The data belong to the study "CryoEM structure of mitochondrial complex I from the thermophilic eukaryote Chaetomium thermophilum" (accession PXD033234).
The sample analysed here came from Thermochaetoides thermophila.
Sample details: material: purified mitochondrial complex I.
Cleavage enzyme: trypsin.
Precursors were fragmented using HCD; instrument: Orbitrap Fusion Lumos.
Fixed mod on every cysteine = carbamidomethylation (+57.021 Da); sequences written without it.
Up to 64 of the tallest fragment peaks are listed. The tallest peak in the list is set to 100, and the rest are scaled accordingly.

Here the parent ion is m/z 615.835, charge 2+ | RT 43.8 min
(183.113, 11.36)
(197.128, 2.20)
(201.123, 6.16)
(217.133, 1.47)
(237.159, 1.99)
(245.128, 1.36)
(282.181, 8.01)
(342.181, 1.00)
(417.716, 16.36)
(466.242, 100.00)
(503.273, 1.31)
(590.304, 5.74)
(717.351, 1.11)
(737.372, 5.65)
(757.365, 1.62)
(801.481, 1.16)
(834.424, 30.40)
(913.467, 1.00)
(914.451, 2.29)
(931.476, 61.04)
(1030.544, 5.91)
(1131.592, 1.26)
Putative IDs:
1) VTVPPFSWAAR 99%
Modified residues: none
Monoisotopic mass: 1229.6557 Da
Share of listed intensity explained: 98%
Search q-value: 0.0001
Source protein: Adenylyl-sulfate kinase (CTHT_0059340, G0SEQ6)
Position in protein: 75-85
Taxon: Chaetomium thermophilum
Precursor neutral mass: 1229.655 Da
Residues whose order the peaks leave open: W8-R11
Matched peaks: 503.273 = y4 | 590.304 = y5 | 737.372 = y6 | 834.424 = y7 | 417.716 = y7²⁺ | 931.476 = y8 | 466.242 = y8²⁺ | 1030.544 = y9 | 1131.592 = y10 | 201.123 = b2 | 913.467 = y8-H2O | 914.451 = y8-NH3 | 183.113 = b2-H2O | 282.181 = b3-H2O | 197.128 = internal-VP | 217.133 = internal-PF-CO | 245.128 = internal-PF | 342.181 = internal-PPF